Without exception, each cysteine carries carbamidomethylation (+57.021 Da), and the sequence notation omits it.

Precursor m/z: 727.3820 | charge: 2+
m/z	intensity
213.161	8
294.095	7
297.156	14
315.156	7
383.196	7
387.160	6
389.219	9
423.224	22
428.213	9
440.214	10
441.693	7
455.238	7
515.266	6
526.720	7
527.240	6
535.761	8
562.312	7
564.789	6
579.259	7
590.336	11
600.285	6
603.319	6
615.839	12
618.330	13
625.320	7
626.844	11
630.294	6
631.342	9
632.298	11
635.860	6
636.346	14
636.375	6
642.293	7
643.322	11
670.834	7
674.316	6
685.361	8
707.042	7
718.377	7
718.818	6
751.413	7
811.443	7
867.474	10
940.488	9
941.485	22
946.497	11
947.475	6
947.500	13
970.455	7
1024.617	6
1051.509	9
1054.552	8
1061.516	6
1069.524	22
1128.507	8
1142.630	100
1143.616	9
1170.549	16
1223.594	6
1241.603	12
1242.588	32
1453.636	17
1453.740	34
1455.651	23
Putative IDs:
1) IVATEEFGALFEK, 99%
Modifications: none | Formula: C68H104N14O21 | Monoisotopic mass: 1452.7500 Da | Error: -0.4 ppm | Share of listed intensity explained: 19% | From protein: Major facilitator superfamily transporter (CCNA_01852, A0A0H3CAG5) | Order not fixed by the main ion series: F7-L10, F11-K13
Identified fragments:
m/z 423.224: y3
m/z 1069.524: y9
m/z 1170.549: y10
m/z 1241.603: y11
m/z 643.322: b6
m/z 940.488: y8
m/z 1051.509: y9-H2O
m/z 213.161: b2
m/z 718.377: precursor-H2O(2+)
m/z 625.320: b6-H2O
m/z 811.443: y7
m/z 670.834: y12(2+)
m/z 1223.594: y11-H2O

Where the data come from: Sample from Caulobacter vibrioides NA1000. Experimental condition: strain: NA1000; material: whole cells. The protease used was trypsin. Mass spectrometer used: timsTOF Pro.